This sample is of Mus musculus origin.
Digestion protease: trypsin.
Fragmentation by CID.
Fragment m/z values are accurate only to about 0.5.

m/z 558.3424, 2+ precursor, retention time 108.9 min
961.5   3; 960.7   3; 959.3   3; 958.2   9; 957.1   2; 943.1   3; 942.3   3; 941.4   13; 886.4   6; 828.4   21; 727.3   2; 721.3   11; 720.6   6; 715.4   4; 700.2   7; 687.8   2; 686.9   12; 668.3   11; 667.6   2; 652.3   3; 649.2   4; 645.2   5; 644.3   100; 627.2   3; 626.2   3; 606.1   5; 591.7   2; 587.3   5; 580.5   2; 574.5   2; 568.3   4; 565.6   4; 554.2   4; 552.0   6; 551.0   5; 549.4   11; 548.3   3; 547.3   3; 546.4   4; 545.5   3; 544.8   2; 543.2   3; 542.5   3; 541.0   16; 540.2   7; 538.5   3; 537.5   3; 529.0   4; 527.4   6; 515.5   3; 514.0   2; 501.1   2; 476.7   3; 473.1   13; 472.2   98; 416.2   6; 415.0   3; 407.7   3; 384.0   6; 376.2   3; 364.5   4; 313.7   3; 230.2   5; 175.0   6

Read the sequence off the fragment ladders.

Neutral mass 1114.670 Da (precursor m/z 558.3424, 2+).

y ladder (C-terminus first), start = water + proton (19.018):
y1 175.0: +156.0 = R
y? 472.2: +297.2 = a mass that would fit C(+57.02) + H
y? 587.3: +115.1 = D
The whole peptide (MH+) lies 528.4 above the last y ion, matching a mass that would fit L/I + W, after taking off the terminal +229.16

b fragments, read from the N-terminus, starting with one proton (1.007):
b1 416.2: +415.2 = W with the terminal +229.16
b3 644.3: +228.1 = a mass that would fit D + L/I, or E + V, or M + P, or N + N
b4 715.4: +71.1 = A
b5 828.4: +113.0 = L/I
b6 941.4: +113.0 = L/I
Delta (MH+ - H2O - last b): 156.3 = R

Across the two ladders, b 416.2 to the complement of y 587.3: 113.2 = L/I

(tmt)-WLDALIR, calculated mass 1114.670 Da, is the peptide that was matched. The ladders do not distinguish L from I.

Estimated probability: 0.99
Fragment ions: [(175.0, "y1"), (416.2, "b1"), (472.2, "y4"), (473.1, "y4 13C"), (549.4, "parent-18^2"), (587.3, "y5"), (626.2, "b3-18"), (644.3, "b3"), (645.2, "b3 13C"), (715.4, "b4"), (828.4, "b5"), (941.4, "b6"), (942.3, "b6 13C")]